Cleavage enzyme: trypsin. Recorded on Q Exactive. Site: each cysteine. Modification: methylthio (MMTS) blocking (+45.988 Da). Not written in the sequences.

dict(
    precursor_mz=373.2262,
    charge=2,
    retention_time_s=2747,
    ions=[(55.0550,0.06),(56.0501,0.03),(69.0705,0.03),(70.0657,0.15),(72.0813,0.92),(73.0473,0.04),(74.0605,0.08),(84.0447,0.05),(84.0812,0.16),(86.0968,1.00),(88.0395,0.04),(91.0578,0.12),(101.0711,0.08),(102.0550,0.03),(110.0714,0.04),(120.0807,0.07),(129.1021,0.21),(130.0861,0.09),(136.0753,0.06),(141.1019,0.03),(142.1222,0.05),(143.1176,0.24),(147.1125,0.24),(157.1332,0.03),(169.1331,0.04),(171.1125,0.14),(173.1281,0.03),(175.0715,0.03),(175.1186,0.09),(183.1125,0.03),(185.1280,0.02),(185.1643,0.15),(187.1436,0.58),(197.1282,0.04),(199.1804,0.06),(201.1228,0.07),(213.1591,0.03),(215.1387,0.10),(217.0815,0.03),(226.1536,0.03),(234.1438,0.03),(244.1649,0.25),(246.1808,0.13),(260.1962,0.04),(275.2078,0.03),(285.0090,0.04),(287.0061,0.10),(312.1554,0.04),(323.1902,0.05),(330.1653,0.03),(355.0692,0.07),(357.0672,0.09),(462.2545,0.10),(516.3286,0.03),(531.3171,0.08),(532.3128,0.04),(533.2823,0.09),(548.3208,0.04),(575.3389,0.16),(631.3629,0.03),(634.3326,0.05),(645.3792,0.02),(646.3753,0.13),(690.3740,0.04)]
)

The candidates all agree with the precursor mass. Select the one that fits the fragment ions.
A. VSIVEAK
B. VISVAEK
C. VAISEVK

The peptide is VAISEVK (C). In terms of matched b and y ions, the counts are 2 for A, 4 for B and 6 for C.

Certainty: confident
What each peak is: {"imm V": 72.08, "imm E-H2O": 84.04, "imm K-NH3": 84.08, "imm L/I": 86.10, "imm E": 102.06, "y1-H2O": 129.10, "y1-NH3": 130.09, "a2": 143.12, "y1": 147.11, "int. AI-CO": 157.13, "b2": 171.11, "int. IS-CO": 173.13, "int. IS-H2O": 183.11, "int. AI": 185.13, "int. IS": 201.12, "int. SE": 217.08, "y2": 246.18, "int. ISE-H2O": 312.16, "int. ISE": 330.17, "y4": 462.25, "y5": 575.34, "y6": 646.38}